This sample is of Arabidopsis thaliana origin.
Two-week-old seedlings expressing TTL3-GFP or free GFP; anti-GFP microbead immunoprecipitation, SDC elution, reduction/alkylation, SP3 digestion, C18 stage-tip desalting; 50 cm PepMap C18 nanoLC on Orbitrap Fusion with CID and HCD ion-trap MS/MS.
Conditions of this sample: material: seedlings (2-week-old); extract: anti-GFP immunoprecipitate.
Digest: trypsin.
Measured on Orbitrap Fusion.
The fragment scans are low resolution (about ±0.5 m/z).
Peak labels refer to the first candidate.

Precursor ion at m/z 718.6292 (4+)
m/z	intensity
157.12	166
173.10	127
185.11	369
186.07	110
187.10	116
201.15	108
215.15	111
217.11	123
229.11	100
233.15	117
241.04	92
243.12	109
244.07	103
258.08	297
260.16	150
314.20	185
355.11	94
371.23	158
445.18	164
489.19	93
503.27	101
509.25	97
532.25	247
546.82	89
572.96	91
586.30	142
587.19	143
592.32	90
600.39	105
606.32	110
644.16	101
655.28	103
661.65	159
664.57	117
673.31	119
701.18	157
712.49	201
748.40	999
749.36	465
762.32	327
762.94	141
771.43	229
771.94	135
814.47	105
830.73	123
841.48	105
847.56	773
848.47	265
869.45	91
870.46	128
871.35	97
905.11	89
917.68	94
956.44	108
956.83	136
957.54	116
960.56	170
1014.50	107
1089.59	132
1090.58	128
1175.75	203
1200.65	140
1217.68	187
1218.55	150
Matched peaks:
157.12: a2
185.11: b2
260.16: y2
314.20: b3
371.23: y3-NH3
445.18: y4
532.25: y5
748.40: y7
749.36: y7 iso1
762.32: b14-H2O 2+
771.43: b14 2+
847.56: y8
848.47: y8 iso1
870.46: b8
956.83: b17 2+
960.56: y9
1089.59: y10
1200.65: y11-NH3
1217.68: y11
1218.55: y11 iso1
Potential peptides:
1) IAELSNEIKEAQNTIQELVSESGQLK, 99%
Mods: none
Formula: C122H207N33O46
Monoisotopic mass: 2870.4873 Da
Order taken from the database: I1-A2, L4-I8, K9-T14, S20-E21, G23-Q24, L25-K26